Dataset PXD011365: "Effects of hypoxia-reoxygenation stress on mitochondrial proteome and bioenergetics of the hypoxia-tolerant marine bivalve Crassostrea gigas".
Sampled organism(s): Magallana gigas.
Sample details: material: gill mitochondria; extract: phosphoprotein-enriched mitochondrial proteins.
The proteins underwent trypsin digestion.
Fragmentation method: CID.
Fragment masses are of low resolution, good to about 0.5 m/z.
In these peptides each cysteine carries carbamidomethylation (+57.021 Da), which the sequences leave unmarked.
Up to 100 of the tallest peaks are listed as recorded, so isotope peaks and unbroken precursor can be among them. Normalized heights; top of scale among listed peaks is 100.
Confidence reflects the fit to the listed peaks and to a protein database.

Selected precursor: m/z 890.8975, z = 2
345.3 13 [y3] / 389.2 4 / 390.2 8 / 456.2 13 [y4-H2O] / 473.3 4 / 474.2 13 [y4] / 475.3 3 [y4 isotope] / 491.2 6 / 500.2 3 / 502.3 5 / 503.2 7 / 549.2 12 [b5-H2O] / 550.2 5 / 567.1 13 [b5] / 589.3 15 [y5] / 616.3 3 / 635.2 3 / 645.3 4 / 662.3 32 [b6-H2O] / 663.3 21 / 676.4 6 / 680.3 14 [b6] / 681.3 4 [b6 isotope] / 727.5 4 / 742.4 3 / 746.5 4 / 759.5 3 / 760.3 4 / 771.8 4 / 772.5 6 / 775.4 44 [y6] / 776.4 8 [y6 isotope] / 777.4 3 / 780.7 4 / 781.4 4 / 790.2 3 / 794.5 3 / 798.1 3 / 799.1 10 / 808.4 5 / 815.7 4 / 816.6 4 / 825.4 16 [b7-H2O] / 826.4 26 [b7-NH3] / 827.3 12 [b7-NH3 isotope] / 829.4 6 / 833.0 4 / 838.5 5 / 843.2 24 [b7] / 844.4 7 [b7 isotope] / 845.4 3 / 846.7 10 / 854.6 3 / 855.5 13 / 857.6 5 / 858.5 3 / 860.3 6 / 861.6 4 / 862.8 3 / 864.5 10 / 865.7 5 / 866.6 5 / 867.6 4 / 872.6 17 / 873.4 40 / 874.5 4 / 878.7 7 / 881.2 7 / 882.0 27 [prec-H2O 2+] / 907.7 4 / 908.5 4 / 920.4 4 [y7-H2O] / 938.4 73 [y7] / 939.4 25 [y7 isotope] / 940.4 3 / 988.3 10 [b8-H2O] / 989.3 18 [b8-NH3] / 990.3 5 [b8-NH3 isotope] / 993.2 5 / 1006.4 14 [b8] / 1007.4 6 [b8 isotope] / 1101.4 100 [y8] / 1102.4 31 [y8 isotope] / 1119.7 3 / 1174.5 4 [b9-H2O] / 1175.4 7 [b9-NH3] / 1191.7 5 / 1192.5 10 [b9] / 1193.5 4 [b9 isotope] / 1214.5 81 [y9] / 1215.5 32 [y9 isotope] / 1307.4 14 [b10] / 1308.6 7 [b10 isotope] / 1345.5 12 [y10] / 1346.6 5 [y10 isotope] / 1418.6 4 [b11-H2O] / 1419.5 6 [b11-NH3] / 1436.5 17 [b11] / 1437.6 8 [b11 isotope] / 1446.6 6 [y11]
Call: GYNTMLYYWDEPTK
P(correct): 99%
Chemical formula: C83H113N17O25S
Calculated mass: 1779.7814 Da
Intensity explained: 70%
Measured neutral mass: 1779.780 Da